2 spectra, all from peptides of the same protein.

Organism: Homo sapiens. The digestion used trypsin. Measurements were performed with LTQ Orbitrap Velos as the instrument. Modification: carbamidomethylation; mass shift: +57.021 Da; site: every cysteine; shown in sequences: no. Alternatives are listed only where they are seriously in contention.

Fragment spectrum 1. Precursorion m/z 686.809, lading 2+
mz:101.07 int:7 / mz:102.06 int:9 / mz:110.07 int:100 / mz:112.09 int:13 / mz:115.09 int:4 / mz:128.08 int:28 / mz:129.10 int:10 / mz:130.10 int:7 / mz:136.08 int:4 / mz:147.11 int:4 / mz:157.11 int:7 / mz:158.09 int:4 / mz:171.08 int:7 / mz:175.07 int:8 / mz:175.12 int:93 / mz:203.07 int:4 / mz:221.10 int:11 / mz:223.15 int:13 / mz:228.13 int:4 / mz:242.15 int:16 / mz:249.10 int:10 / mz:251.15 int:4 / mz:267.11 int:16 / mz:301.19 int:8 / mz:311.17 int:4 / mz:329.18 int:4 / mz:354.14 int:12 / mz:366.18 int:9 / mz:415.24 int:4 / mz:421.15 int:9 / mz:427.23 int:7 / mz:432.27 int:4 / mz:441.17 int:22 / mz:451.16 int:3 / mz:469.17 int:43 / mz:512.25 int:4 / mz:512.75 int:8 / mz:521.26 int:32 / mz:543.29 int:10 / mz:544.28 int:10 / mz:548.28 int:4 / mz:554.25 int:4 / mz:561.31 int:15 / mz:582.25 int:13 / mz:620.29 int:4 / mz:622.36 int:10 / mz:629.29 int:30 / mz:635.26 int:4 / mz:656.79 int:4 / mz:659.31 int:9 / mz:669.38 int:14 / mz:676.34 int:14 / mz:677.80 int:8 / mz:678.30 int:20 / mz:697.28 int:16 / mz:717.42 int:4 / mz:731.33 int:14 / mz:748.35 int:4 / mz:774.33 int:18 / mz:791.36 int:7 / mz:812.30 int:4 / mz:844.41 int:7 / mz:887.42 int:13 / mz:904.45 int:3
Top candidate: DSEHIDDETRR
Confidence: near certain
Fragment matches: 102.06 [imm(E)], 110.07 [imm(H)], 112.09 [imm(R-NH3)], 157.11 [y1-H2O], 158.09 [y1-NH3], 175.07 [a2], 175.12 [y1], 203.07 [b2], 223.15 [int HI-CO], 249.10 [int EH-H2O], 251.15 [int HI], 267.11 [int EH], 354.14 [int SEH], 366.18 [int HID], 415.24 [y3-NH3], 432.27 [y3], 441.17 [a4], 451.16 [b4-H2O], 469.17 [b4], 512.25 [y8-H2O 2+], 512.75 [y8-NH3 2+], 521.26 [y8 2+], 543.29 [y4-H2O], 544.28 [y4-NH3], 554.25 [a5], 561.31 [y4], 582.25 [b5], 620.29 [y10-H2O 2+], 629.29 [y10 2+], 659.31 [y5-NH3], 676.34 [y5], 677.80 [precursor-H2O 2+], 678.30 [precursor-NH3 2+], 697.28 [b6], 774.33 [y6-NH3], 791.36 [y6], 812.30 [b7], 887.42 [y7-NH3], 904.45 [y7]

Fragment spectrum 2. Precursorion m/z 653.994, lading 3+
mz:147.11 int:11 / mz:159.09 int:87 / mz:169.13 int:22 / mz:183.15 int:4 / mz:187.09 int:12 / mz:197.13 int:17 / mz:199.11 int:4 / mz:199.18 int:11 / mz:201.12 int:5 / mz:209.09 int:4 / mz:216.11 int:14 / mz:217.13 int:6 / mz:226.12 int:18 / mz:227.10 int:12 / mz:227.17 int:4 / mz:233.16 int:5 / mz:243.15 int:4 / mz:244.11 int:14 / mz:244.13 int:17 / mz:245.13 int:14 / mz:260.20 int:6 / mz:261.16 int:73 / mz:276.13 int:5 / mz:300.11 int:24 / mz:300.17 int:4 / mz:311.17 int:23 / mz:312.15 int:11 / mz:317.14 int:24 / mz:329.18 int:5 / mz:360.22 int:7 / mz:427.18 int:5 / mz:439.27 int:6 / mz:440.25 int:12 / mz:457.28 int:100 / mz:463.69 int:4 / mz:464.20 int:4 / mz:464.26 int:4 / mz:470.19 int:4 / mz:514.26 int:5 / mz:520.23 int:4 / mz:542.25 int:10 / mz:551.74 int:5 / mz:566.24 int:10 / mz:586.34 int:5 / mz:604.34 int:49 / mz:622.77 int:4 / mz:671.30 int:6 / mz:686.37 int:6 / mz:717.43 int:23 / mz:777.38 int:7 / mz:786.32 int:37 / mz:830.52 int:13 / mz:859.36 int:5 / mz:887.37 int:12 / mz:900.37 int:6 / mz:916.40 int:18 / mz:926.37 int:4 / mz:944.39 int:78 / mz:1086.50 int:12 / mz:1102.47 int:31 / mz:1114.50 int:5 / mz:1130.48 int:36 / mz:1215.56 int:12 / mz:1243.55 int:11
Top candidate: CRPQEDTGWLLFPVNK
Confidence: near certain
Fragment matches: 147.11 [y1], 159.09 [imm(W)], 169.13 [int PV-CO], 197.13 [int PV], 199.18 [int LL-CO], 216.11 [int GW-CO], 217.13 [int FP-CO], 226.12 [int PQ], 227.17 [int LL], 243.15 [y2-H2O], 244.11 [int GW], 244.13 [y2-NH3], 245.13 [int FP], 261.16 [y2], 300.11 [b2-NH3], 300.17 [int WL], 311.17 [int PVN], 317.14 [b2], 360.22 [y3], 439.27 [y4-H2O], 440.25 [y4-NH3], 457.28 [y4], 463.69 [b8-H2O 2+], 464.20 [b8-H2O 2+ isotope], 470.19 [int PQED], 514.26 [a4], 542.25 [b4], 604.34 [y5], 671.30 [b5], 717.43 [y6], 786.32 [b6], 830.52 [y7], 887.37 [b7], 916.40 [a8], 926.37 [b8-H2O], 944.39 [b8], 1102.47 [a9], 1130.48 [b9], 1215.56 [a10], 1243.55 [b10]

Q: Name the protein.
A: Epiplakin (EPPK1, P58107).